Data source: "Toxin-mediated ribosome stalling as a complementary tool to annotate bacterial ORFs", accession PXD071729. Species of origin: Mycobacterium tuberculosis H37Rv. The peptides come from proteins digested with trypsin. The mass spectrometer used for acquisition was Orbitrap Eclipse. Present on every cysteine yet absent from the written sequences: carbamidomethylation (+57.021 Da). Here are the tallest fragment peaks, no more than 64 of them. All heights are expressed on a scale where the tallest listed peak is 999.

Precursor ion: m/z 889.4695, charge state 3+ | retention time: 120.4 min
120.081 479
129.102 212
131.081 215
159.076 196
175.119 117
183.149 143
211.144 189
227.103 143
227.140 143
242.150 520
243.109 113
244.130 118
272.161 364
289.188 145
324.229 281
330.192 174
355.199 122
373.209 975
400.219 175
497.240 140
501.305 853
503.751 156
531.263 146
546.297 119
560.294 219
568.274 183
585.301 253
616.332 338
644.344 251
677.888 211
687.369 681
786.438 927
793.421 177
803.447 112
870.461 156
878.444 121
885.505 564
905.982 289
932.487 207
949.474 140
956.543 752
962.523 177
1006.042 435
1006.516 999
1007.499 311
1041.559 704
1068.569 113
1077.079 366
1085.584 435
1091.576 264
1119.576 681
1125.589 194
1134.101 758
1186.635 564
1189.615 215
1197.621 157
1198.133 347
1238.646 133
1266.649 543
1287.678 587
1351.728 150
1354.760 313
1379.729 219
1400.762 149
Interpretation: no reliable match